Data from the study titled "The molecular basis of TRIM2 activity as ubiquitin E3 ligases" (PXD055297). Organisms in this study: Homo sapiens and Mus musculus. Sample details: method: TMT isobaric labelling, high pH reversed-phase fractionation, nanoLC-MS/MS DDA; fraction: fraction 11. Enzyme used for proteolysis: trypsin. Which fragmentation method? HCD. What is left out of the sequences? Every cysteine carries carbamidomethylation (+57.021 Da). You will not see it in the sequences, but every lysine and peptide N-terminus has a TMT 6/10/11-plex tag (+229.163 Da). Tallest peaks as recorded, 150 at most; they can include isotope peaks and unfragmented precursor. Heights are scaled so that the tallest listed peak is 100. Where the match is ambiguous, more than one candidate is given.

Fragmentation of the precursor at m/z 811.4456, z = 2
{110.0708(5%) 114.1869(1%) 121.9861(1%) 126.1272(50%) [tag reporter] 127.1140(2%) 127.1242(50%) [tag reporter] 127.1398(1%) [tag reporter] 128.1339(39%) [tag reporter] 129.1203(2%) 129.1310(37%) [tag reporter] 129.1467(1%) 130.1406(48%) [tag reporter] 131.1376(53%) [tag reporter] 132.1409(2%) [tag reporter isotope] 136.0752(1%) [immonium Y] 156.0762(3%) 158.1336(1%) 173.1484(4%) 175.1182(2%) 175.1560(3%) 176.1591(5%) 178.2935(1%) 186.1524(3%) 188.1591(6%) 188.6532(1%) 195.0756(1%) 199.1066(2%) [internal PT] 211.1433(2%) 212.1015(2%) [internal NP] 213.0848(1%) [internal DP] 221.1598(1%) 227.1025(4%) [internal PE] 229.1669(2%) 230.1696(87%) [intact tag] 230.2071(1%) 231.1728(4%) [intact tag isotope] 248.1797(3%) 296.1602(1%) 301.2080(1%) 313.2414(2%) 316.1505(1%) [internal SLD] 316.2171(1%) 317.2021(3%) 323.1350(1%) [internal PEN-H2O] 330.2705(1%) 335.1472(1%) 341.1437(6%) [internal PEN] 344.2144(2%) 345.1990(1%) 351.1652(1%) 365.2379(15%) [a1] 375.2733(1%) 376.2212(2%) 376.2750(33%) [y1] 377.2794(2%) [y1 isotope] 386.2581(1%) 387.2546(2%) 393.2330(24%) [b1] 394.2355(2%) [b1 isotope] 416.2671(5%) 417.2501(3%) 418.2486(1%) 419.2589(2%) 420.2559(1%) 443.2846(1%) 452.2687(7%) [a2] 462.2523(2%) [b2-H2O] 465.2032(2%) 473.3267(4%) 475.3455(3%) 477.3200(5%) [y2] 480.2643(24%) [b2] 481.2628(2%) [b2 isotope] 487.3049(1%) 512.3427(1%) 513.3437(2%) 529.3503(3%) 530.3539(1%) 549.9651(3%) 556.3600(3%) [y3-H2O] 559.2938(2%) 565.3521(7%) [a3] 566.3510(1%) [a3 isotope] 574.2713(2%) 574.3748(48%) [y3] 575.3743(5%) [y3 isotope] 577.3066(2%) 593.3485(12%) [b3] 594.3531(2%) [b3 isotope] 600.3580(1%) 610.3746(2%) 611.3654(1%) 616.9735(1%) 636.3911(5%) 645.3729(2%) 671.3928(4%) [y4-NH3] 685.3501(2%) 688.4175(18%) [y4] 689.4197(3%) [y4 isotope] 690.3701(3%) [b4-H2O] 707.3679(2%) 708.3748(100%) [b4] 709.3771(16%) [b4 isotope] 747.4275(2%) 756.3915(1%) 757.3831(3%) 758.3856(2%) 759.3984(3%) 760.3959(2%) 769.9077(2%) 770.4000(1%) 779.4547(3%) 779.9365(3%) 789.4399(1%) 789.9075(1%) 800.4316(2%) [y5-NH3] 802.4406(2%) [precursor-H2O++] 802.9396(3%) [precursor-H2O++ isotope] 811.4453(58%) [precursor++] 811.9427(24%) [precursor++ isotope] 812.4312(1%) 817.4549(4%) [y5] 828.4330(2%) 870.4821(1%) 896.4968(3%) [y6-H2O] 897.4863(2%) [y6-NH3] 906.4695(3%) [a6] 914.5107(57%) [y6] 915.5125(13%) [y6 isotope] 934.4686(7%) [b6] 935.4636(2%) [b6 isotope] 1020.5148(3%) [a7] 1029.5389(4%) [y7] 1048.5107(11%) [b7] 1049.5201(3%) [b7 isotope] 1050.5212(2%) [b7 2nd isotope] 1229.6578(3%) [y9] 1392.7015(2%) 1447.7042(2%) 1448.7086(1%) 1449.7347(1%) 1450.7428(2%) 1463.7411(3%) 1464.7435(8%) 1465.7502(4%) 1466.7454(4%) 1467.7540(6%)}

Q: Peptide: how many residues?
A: 10 residues.

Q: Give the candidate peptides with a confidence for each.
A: YSLDPENPTK (firm)

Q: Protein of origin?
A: Large ribosomal subunit protein uL22 (RPL17, P18621, Homo sapiens), residues 4 to 13; the same sequence is also encoded elsewhere (other genes: 1).

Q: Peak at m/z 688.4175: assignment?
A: At m/z 688.4175: y4, corresponding to the last 4 residues (NPTK), charge 1+.

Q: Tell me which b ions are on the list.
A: b1, b2, b3, b4, b6 and b7.

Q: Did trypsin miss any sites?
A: No missed cleavages.